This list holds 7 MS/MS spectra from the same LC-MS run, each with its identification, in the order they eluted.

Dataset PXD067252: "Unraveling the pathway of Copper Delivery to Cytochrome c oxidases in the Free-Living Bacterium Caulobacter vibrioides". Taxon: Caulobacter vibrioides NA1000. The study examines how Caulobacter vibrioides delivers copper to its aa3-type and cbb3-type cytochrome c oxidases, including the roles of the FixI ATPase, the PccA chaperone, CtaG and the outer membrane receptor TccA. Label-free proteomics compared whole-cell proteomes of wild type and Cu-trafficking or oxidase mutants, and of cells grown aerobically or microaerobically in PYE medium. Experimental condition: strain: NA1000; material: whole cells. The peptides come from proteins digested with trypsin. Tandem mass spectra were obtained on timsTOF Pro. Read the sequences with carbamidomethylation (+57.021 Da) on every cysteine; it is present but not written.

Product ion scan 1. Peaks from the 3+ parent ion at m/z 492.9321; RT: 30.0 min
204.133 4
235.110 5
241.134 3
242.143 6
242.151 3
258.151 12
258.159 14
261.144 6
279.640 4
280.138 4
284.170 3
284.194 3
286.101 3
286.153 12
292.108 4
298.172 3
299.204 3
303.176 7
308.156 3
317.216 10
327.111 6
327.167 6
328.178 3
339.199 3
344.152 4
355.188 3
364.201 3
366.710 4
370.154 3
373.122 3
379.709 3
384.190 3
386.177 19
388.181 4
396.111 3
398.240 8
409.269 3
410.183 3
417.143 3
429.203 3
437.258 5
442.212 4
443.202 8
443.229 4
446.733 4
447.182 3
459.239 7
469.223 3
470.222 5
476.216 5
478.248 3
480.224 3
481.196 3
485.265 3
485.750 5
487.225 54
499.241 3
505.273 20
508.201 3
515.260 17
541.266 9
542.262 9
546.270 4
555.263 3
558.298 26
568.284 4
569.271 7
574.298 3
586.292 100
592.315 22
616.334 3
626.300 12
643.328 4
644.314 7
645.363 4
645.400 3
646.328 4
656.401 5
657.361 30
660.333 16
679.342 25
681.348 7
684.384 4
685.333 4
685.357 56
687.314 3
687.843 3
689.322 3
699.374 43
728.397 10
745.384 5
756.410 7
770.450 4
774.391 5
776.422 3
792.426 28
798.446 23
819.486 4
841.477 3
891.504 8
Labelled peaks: y2+ +GK (204.133), y3+ +I (317.216), y5+ +GM (505.273), y6+ +S (592.315), y7+ +S (679.342), y8+ +L (792.426), y9+ +V (891.504), b3+ +RND (386.177), b4+ +T (487.225), b5+ +V (586.292), b6+ +V (685.357), b7+ +L (798.446), b10++ +SSG (515.260), y3-H2O+ (299.204), y6-H2O+ (574.298), b4-H2O+ (469.223), b4-H2O++ (235.110), b5-H2O+ (568.284), b5-NH3+ (569.271), b9-NH3++ (478.248), a5+ (558.298), a7+ (770.450)
Peptide: RNDTVVLSSGMIGK - secure
Mass error: -1.4 ppm
Precursor neutral mass: 1475.774 Da

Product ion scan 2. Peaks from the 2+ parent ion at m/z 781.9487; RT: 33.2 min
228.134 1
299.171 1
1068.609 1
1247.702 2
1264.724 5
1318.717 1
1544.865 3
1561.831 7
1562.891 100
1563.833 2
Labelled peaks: y8+ (1068.609), y10+ +PV (1264.724), b2+ +NI (228.134), b3+ +A (299.171), y10-NH3+ (1247.702), y11-NH3+ (1318.717), precursor+ (1562.891)
Peptide: NIAPVWVQQPVRR - probable
Mass error: -0.8 ppm
Precursor neutral mass: 1561.883 Da

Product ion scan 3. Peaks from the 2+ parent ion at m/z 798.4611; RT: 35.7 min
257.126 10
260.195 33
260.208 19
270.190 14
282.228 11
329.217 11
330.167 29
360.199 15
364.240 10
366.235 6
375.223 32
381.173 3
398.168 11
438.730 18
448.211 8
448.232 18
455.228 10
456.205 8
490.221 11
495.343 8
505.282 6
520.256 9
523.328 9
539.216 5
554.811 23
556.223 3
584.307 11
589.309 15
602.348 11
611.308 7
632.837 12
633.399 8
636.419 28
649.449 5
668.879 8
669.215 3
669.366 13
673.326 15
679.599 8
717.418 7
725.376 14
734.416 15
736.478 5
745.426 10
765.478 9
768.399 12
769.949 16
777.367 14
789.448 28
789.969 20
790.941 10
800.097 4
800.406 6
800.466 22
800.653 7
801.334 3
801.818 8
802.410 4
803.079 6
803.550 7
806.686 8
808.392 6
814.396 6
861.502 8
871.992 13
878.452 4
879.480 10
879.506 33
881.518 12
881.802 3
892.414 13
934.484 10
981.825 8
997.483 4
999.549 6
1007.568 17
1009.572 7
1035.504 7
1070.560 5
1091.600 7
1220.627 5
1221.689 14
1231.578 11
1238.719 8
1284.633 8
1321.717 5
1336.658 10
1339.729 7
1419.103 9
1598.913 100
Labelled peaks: y2+ +LK (260.195), y3+ +D (375.223), y6+ +QTL (717.418), b5+ (523.328), b6+ +I (636.419), b9+ +GAD (879.506), b10+ +Q (1007.568), b11++ +T (554.811), b12+ +L (1221.689), b9-H2O+ (861.502), b11-NH3+ (1091.600), b12-H2O++ (602.348), a5+ (495.343), precursor-H2O++ (789.448), internal-TLD (330.167)
Peptide: RPGLVIGADQTLDLK - secure
Mass error: +2.1 ppm
Precursor neutral mass: 1594.908 Da

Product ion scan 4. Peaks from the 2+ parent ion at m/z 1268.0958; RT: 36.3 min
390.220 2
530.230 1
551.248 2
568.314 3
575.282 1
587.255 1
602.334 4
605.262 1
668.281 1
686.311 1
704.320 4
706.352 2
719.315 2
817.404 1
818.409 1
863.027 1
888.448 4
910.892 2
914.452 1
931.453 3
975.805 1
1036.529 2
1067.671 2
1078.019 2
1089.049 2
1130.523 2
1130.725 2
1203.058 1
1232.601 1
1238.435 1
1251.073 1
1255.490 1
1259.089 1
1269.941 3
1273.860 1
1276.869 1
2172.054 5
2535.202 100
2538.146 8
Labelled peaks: y5+ (602.334), y8+ +SQA (888.448), y21+ (2172.054), b6+ (605.262), b7+ +V (704.320), b8+ +I (817.404), b10+ +GG (931.453), y11-H2O+ (1232.601), y21-NH3++ (1078.019), b5-H2O+ (530.230), b6-H2O+ (587.255), b7-H2O+ (686.311), precursor-H2O++ (1259.089), precursor+ (2535.202)
Peptide: EFSPSGVIGGPPCQSFSQANVNQK - probable
Mass error: -3.5 ppm
Precursor neutral mass: 2534.177 Da

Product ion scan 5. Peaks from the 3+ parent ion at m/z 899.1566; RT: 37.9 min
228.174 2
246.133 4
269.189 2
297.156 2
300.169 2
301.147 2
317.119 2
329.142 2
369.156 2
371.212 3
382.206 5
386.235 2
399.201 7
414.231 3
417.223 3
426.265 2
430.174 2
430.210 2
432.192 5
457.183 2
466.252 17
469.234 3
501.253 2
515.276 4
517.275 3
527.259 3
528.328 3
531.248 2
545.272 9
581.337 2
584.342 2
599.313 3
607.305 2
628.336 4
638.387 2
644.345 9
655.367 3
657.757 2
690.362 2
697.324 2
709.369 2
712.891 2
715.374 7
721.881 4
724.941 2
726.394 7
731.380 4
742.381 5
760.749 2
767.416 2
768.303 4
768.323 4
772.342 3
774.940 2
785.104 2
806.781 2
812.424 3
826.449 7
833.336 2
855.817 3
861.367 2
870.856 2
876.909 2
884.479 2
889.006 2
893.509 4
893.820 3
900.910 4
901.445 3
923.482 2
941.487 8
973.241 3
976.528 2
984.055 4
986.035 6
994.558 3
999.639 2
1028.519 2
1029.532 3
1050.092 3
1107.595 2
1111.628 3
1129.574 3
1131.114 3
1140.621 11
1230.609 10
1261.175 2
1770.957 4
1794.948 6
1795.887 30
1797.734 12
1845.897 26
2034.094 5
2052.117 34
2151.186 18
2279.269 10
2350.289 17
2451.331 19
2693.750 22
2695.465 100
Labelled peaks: y4+ (466.252), y6+ +FL (726.394), y7++ +T (414.231), y8+ +N (941.487), y9+ +S (1028.519), y10+ +T (1129.574), y11+ +T (1230.609), y19+ (2052.117), y20+ +V (2151.186), y21++ +A (1111.628), y22+ +G (2279.269), y23+ +A (2350.289), y24+ +T (2451.331), b4+ (417.223), b6+ +GA (545.272), b7+ +V (644.345), b8+ +S (731.380), b25++ (1261.175), y6-NH3+ (709.369), y8-H2O+ (923.482), y11-NH3++ (607.305), y19-H2O+ (2034.094), y22-H2O++ (1131.114), b4-H2O+ (399.201), b6-H2O+ (527.259), b9-H2O+ (812.424), b16-H2O++ (774.940), b20-H2O++ (976.528), precursor+ (2695.465)
Peptide: MLTAGAVSVVKPTPITTSNTFLPGHR - secure
Mass error: -1.8 ppm
Precursor neutral mass: 2694.448 Da

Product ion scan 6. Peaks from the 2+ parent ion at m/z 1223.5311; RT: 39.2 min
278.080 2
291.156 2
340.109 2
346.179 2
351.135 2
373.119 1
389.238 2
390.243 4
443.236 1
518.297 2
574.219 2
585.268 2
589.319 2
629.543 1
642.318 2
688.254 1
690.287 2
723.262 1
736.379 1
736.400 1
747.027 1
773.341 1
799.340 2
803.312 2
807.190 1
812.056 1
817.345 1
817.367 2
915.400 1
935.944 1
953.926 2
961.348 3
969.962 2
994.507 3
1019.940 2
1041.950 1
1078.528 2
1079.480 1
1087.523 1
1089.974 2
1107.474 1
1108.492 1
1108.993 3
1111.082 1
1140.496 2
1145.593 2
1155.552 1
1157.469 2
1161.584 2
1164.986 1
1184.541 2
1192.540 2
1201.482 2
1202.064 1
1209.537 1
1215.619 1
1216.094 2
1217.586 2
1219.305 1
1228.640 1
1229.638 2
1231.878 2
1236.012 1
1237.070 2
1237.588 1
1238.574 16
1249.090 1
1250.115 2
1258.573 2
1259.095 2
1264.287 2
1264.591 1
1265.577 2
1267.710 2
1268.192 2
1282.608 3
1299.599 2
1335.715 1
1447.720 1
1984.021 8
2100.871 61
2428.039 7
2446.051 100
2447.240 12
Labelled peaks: y3+ +IEK (389.238), y5+ +AE (589.319), y6+ +F (736.379), y19+ (2100.871), y20++ +I (1107.474), b3+ +TMI (346.179), b4+ +P (443.236), b7+ +CDV (817.367), y11-H2O+ (1209.537), y19-H2O++ (1041.950), b7-H2O+ (799.340), b11-H2O+ (1201.482), precursor+ (2446.051), internal-PCD (373.119)
Peptide: TMIPCDVTDDASM(+15.99)DAAFAEIEK - probable
Mass error: +3.7 ppm
Precursor neutral mass: 2445.048 Da

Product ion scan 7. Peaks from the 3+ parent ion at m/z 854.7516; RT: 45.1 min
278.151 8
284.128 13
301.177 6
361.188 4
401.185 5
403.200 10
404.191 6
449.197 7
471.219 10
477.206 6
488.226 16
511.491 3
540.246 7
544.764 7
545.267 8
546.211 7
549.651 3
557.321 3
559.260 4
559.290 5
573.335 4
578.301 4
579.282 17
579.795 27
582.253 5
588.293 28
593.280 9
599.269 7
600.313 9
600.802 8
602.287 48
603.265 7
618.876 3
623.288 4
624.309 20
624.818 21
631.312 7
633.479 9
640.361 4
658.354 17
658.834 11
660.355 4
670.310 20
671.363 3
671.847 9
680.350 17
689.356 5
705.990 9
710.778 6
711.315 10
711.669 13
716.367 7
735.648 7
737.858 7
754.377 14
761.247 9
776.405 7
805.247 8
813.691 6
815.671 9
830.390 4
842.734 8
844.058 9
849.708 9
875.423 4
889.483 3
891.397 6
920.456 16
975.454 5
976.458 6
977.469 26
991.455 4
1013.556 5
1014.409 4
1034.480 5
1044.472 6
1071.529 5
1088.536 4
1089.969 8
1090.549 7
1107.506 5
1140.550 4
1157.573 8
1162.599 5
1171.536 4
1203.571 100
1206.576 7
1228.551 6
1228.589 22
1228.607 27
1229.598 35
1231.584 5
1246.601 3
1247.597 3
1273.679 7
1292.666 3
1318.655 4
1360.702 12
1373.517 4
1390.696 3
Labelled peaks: y3+ +GER (361.188), y6+ +TPV (658.354), y8+ +FD (920.456), y9+ +G (977.469), y11+ +PE (1203.571), y11++ (602.287), y12++ +L (658.834), y14++ +SA (737.858), b6+ (471.219), b7+ +Q (599.269), b8+ +A (670.310), b11+ +TGF (975.454), b12+ +L (1088.536), b14+ +SA (1246.601), y10-H2O++ (544.764), y11-H2O++ (593.280), b7-NH3+ (582.253), b12-NH3+ (1071.529), b13-H2O+ (1157.573), b14-H2O+ (1228.589), b14-NH3+ (1229.598), y10-H2O++ M+1 (545.267), b14+ M+1 (1247.597)
Peptide: AAADAAQATGFLSALPEGFDTPVGER - probable
Mass error: -2.7 ppm
Precursor neutral mass: 2561.233 Da